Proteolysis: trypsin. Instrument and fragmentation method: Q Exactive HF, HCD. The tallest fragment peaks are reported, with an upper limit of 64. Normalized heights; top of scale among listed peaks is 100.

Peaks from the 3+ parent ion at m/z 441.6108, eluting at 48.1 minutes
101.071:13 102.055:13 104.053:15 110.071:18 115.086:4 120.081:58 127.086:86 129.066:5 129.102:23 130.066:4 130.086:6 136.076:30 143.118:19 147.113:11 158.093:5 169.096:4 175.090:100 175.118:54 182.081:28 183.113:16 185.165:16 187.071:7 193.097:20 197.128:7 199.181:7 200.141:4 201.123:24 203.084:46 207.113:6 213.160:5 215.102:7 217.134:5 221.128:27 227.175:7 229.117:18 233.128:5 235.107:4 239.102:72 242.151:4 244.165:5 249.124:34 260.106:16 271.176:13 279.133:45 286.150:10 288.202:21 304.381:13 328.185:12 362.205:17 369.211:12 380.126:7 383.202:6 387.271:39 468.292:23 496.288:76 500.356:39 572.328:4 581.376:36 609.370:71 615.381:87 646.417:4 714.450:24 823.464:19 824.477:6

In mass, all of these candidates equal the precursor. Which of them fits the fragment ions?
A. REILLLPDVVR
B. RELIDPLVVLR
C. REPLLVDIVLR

The answer is C. b and y ions matched to peaks: 2 for A, 4 for B and 11 for C.

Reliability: 99%
Peak assignments: 102.055 Imm-E, 158.093 y(1)-NH3, 175.118 y(1), 271.176 y(2)-NH3, 286.150 b(2), 288.202 y(2), 328.185 int. LVD, 383.202 b(3), 387.271 y(3), 468.292 a(4), 496.288 b(4), 500.356 y(4), 581.376 a(5), 609.370 b(5), 615.381 y(5), 714.450 y(6), 823.464 b(7)